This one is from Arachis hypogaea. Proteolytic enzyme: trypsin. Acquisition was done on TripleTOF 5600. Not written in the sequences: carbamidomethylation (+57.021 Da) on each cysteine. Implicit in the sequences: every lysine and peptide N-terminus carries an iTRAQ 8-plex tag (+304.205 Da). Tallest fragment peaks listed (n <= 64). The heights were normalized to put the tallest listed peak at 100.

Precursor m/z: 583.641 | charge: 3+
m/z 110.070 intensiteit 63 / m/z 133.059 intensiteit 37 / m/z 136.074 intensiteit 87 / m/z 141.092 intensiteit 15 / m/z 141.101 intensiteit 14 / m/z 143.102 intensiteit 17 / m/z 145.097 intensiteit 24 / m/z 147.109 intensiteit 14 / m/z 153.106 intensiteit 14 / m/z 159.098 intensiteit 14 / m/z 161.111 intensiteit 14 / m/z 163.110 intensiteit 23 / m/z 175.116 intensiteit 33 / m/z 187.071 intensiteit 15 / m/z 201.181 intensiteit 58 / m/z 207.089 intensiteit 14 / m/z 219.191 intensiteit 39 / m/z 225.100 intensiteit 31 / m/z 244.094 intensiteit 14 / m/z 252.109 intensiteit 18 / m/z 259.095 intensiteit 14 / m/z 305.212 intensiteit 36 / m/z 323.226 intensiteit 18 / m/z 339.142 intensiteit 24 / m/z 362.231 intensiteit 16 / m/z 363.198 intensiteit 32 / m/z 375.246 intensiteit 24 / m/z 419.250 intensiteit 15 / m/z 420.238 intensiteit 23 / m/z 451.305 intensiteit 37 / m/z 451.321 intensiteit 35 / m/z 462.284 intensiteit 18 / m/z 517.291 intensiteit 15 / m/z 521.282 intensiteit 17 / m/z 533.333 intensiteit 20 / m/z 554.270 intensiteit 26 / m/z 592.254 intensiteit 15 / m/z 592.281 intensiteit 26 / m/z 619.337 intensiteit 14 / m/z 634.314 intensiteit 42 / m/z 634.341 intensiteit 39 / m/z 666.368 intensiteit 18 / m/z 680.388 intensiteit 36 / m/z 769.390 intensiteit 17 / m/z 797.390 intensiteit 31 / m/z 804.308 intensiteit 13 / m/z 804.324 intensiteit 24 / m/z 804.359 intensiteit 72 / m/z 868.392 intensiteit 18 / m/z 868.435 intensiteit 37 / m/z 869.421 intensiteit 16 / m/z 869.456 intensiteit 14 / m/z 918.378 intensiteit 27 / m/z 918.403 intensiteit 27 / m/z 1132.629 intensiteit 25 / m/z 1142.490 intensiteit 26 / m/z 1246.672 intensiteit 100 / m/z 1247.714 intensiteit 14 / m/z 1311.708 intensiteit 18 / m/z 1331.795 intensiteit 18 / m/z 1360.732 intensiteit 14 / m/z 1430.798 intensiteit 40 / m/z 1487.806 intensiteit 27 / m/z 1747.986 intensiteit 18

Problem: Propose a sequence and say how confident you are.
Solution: TDSRPSIANLAGEN 98%

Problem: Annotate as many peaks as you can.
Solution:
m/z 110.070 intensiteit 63 [?] / m/z 133.059 intensiteit 37 [y1] / m/z 136.074 intensiteit 87 [?] / m/z 141.092 intensiteit 15 [?] / m/z 141.101 intensiteit 14 [?] / m/z 143.102 intensiteit 17 [?] / m/z 145.097 intensiteit 24 [?] / m/z 147.109 intensiteit 14 [?] / m/z 153.106 intensiteit 14 [?] / m/z 159.098 intensiteit 14 [?] / m/z 161.111 intensiteit 14 [?] / m/z 163.110 intensiteit 23 [?] / m/z 175.116 intensiteit 33 [?] / m/z 187.071 intensiteit 15 [?] / m/z 201.181 intensiteit 58 [?] / m/z 207.089 intensiteit 14 [?] / m/z 219.191 intensiteit 39 [?] / m/z 225.100 intensiteit 31 [?] / m/z 244.094 intensiteit 14 [y2-H2O] / m/z 252.109 intensiteit 18 [?] / m/z 259.095 intensiteit 14 [?] / m/z 305.212 intensiteit 36 [intact tag] / m/z 323.226 intensiteit 18 [?] / m/z 339.142 intensiteit 24 [?] / m/z 362.231 intensiteit 16 [?] / m/z 363.198 intensiteit 32 [?] / m/z 375.246 intensiteit 24 [?] / m/z 419.250 intensiteit 15 [?] / m/z 420.238 intensiteit 23 [?] / m/z 451.305 intensiteit 37 [?] / m/z 451.321 intensiteit 35 [?] / m/z 462.284 intensiteit 18 [?] / m/z 517.291 intensiteit 15 [?] / m/z 521.282 intensiteit 17 [b2] / m/z 533.333 intensiteit 20 [?] / m/z 554.270 intensiteit 26 [?] / m/z 592.254 intensiteit 15 [?] / m/z 592.281 intensiteit 26 [?] / m/z 619.337 intensiteit 14 [?] / m/z 634.314 intensiteit 42 [?] / m/z 634.341 intensiteit 39 [?] / m/z 666.368 intensiteit 18 [?] / m/z 680.388 intensiteit 36 [b10++] / m/z 769.390 intensiteit 17 [?] / m/z 797.390 intensiteit 31 [?] / m/z 804.308 intensiteit 13 [?] / m/z 804.324 intensiteit 24 [?] / m/z 804.359 intensiteit 72 [?] / m/z 868.392 intensiteit 18 [?] / m/z 868.435 intensiteit 37 [?] / m/z 869.421 intensiteit 16 [?] / m/z 869.456 intensiteit 14 [?] / m/z 918.378 intensiteit 27 [?] / m/z 918.403 intensiteit 27 [?] / m/z 1132.629 intensiteit 25 [b8] / m/z 1142.490 intensiteit 26 [?] / m/z 1246.672 intensiteit 100 [b9] / m/z 1247.714 intensiteit 14 [?] / m/z 1311.708 intensiteit 18 [?] / m/z 1331.795 intensiteit 18 [?] / m/z 1360.732 intensiteit 14 [?] / m/z 1430.798 intensiteit 40 [b11] / m/z 1487.806 intensiteit 27 [b12] / m/z 1747.986 intensiteit 18 [?]

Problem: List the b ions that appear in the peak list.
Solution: b2, b8, b9, b10, b11 and b12.